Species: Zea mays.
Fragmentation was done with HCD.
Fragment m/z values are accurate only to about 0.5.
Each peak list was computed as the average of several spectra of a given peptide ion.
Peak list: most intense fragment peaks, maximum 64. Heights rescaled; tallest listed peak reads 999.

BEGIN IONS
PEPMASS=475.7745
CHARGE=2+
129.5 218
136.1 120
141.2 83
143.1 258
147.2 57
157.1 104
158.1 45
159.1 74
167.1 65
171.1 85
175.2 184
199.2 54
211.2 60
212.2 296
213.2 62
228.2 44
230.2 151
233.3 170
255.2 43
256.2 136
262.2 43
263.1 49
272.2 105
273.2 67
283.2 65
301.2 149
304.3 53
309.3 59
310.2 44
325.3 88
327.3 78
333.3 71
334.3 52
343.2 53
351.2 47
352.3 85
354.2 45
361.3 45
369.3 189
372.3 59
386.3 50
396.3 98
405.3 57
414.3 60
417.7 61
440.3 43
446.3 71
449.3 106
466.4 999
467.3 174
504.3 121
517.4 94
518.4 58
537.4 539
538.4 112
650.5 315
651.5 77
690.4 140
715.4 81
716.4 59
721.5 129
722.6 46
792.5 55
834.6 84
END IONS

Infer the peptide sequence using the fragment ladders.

The precursor ion at m/z 475.7745 carries charge 2+, so its neutral mass is 949.534 Da.

For the y series, read from the C-terminus and start from water plus a proton (19.018):
y1 175.2: +156.2 = R
y2 272.2: +97.0 = P
y3 369.3: +97.1 = P
y4 466.4: +97.1 = P
y5 537.4: +71.0 = A
y6 650.5: +113.1 = L/I
y7 721.5: +71.0 = A
y8 792.5: +71.0 = A
From the final y ion to the full peptide (MH+): 158.0 = possibly A + S, or G + T

The b series goes from the N-terminus, and its starting value is a proton (1.007):
b2 159.1: +158.1 = possibly A + S, or G + T
b3 230.2: +71.1 = A
b4 301.2: +71.0 = A
b5 414.3: +113.1 = L/I

These singly charged ions give only part of the sequence: {158.1}AALAPPPR. I and L are not distinguished.

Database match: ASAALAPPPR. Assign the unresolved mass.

158.1: AS, 158.069 by calculation
Calculated mass 949.535 Da; observed 949.534 Da.

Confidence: confident, 99%
Peak assignments: 141.2: b2-18 | 157.1: y1-18 | 159.1: b2 | 175.2: y1 | 212.2: b3-18 | 230.2: b3 | 255.2: y2-17 | 272.2: y2 | 283.2: b4-18 | 301.2: b4 | 351.2: y3-18 | 352.3: y3-17 | 361.3: y7(2+) | 369.3: y3 | 386.3: a5 | 396.3: b5-18 | 414.3: b5 | 440.3: y9(2+) | 449.3: y4-17 | 466.4: y4 | 537.4: y5 | 538.4: y5 iso1 | 650.5: y6 | 721.5: y7 | 722.6: y7 iso1 | 792.5: y8